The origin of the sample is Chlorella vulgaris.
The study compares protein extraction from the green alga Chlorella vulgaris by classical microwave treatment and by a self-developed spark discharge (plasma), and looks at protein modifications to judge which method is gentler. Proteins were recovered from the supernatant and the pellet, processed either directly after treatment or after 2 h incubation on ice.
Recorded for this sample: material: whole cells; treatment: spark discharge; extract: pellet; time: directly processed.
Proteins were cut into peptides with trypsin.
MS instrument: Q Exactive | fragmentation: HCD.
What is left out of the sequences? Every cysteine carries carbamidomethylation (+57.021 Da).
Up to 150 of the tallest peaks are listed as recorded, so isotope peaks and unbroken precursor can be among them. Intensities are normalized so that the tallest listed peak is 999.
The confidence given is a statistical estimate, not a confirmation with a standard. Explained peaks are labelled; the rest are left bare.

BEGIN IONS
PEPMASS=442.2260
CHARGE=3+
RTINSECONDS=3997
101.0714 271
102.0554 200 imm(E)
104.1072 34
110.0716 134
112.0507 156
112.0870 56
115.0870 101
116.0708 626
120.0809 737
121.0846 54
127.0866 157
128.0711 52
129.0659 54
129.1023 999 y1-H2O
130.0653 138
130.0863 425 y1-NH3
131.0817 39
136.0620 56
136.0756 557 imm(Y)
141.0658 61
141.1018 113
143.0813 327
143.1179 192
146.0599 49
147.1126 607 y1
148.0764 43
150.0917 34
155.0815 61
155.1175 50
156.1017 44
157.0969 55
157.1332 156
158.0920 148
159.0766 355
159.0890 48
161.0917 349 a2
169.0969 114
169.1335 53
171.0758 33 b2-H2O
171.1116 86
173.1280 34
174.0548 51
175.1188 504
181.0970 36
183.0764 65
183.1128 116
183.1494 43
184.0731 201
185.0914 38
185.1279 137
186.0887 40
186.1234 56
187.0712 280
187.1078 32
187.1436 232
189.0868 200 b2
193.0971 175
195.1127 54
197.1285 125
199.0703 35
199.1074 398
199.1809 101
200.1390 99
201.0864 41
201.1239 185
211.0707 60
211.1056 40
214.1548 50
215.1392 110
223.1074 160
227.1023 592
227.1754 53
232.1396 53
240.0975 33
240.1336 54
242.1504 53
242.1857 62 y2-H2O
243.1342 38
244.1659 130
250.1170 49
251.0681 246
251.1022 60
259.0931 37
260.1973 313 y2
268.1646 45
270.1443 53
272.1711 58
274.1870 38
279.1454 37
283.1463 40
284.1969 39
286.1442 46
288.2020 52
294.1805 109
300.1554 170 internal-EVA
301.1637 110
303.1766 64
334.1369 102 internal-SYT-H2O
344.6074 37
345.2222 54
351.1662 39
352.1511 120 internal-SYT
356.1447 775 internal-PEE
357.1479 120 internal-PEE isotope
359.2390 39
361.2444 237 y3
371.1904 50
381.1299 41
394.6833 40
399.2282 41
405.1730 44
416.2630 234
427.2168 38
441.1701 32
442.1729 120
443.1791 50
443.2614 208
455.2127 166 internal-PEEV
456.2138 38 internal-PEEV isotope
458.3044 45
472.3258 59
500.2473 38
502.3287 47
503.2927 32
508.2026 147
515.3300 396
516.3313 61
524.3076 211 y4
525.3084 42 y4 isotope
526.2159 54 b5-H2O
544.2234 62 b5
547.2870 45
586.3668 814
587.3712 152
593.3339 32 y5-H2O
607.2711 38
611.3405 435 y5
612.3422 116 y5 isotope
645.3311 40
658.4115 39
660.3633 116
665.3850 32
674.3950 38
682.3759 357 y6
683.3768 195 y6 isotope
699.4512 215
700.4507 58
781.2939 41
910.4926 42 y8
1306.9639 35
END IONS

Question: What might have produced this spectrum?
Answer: STPEEVASYTLK
How sure: firm, 99%

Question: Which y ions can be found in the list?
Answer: y1, y2, y3, y4, y5, y6 and y8.